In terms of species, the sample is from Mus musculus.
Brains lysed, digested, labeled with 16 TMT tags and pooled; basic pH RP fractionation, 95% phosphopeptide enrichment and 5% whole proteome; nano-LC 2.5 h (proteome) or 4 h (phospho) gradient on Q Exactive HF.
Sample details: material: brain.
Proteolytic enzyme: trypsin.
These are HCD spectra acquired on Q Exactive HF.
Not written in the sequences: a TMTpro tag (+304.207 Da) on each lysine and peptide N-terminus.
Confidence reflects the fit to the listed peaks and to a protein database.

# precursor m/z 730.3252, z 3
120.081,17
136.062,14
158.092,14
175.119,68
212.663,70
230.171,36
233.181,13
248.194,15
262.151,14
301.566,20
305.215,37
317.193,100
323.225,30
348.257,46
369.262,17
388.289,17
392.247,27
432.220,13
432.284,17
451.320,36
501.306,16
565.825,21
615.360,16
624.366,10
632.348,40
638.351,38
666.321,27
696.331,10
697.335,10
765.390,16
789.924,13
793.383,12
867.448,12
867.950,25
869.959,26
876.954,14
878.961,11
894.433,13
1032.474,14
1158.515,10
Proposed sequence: KGS(+79.97)S(+79.97)S(+79.97)EVFSDAAR (firm)
Mods: phosphorylation on S3, phosphorylation on S4 and phosphorylation on S5
Explained intensity: 35%
Backbone bonds with an ion: 7 of 12
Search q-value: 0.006
Source protein: Rho GTPase-activating protein 21 (Arhgap21, Q6DFV3)
Residues: 916-928
Species: Mus musculus
Measured neutral mass: 2187.954 Da
Fragment assignments:
ion	m/z
imm F	120.081
y1-NH3	158.092
y1	175.119
whole tag	305.215
y3	317.193
b1 2+	369.262
y4	432.220
b3-H3PO4 2+	432.284
y6	666.321
y7	765.390
y8	894.433